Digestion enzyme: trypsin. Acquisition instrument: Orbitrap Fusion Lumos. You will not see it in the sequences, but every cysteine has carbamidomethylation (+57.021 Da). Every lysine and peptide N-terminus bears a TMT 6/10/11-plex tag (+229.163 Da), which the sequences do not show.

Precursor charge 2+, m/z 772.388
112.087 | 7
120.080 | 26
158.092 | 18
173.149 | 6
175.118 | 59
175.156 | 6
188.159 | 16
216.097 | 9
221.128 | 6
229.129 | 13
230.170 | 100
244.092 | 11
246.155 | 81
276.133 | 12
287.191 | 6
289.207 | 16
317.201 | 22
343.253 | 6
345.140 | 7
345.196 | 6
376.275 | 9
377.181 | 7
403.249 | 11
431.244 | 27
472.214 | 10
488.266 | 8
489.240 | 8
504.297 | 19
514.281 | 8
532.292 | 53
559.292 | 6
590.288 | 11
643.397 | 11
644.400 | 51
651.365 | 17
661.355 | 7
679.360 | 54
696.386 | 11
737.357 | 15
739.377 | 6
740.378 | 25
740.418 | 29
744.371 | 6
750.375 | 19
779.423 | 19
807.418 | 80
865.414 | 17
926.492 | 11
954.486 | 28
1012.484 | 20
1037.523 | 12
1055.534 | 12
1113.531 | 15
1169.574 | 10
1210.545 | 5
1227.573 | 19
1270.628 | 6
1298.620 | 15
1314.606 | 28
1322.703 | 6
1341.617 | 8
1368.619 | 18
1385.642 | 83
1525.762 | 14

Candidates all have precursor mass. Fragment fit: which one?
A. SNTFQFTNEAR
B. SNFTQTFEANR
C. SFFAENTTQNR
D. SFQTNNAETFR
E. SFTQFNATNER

Answer: A, SNTFQFTNEAR. Matches (b and y ions) = 18 for A, 11 for B, 3 for C, 5 for D and 5 for E.

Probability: 99%
Fragment matches:
- 230.170: cleaved tag
- 246.155: y2+
- 807.418: b5+
- 175.118: y1+
- 679.360: b4+
- 532.292: b3+
- 954.486: b6+
- 431.244: b2+
- 120.080: imm(F)
- 317.201: b1+
- 1012.484: y8+
- 504.297: a3+
- 779.423: a5+
- 1227.573: y10+
- 158.092: y1-NH3+
- 651.365: a4+
- 865.414: y7+
- 289.207: a1+
- 737.357: y6+
- 1298.620: b9+
- 1113.531: y9+
- 229.129: y2-NH3+
- 1055.534: b7+
- 276.133: FQ internal
- 1037.523: b7-H2O+
- 403.249: a2+
- 926.492: a6+
- 590.288: y5+
- 244.092: NE internal
- 472.214: y4-NH3+
- 1169.574: b8+
- 216.097: NT internal
- 489.240: y4+
- 514.281: b3-H2O+
- 112.087: imm(R-NH3)
- 661.355: b4-H2O+
- 345.140: TNE internal
- 377.181: TFQ internal
- 1270.628: a9+
- 1210.545: y10-NH3+